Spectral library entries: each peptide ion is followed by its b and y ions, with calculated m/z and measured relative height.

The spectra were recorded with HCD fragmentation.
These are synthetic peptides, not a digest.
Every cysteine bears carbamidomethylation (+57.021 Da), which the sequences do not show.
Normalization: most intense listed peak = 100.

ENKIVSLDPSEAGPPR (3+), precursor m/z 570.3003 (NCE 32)
175.119 12 y1
185.116 7 y3^2
213.627 4 y4^2
243.140 2 b4^2
244.093 4 b2
249.145 2 y5^2
272.172 15 y2
357.182 3 y7^2
369.224 32 y3
372.188 10 b3
405.709 93 y8^2
426.246 94 y4
450.245 5 b8^2
463.222 6 y9^2
485.272 23 b4
497.283 100 y5
584.340 19 b5
626.326 51 y6
671.372 7 b6
713.358 59 y7
733.404 2 y14^2
784.456 5 b7
810.410 65 y8
899.483 25 b8
925.437 9 y9
1083.568 1 b10

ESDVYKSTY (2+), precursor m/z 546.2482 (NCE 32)
182.081 84 y1
217.082 14 b2
283.129 15 y2
332.109 17 b3
370.161 6 y3
431.177 5 b4
498.256 60 y4
661.319 100 y5
760.388 19 y6
809.368 4 b7
875.415 23 y7
910.415 4 b8
962.447 5 y8

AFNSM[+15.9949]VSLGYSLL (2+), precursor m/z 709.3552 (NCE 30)
132.102 51 y1
219.113 32 b2
245.186 100 y2
332.218 18 y3
333.156 17 b3
420.188 16 b4
495.281 8 y4
567.223 27 b5
665.387 9 y6
666.292 65 b6
752.419 9 y7
753.324 18 b7
851.487 9 y8
866.408 30 b8
923.429 53 b9
1086.492 8 b10
1173.525 12 b11

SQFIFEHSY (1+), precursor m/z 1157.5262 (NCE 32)
216.098 68 b2
269.113 5 y2
363.166 100 b3
406.172 92 y3
476.250 35 b4
535.215 23 y4
623.319 15 b5
682.283 37 y5
752.361 15 b6
795.367 11 y6
889.420 33 b7
942.436 10 y7
976.452 22 b8

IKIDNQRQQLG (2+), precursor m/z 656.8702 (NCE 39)
189.123 4 y2
242.186 29 b2
355.270 17 b3
470.297 3 b4
498.783 2 b8^2
562.812 5 b9^2
600.328 13 y10^2
601.342 13 y5
729.400 10 y6
843.443 61 y7
868.500 2 b7
958.470 73 y8
1071.554 100 y9
1124.617 2 b9
1199.649 7 y10

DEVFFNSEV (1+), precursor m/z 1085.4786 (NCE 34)
245.077 81 b2
334.161 4 y3
344.145 100 b3
448.204 2 y4
491.214 21 b4
595.272 3 y5
638.282 3 b5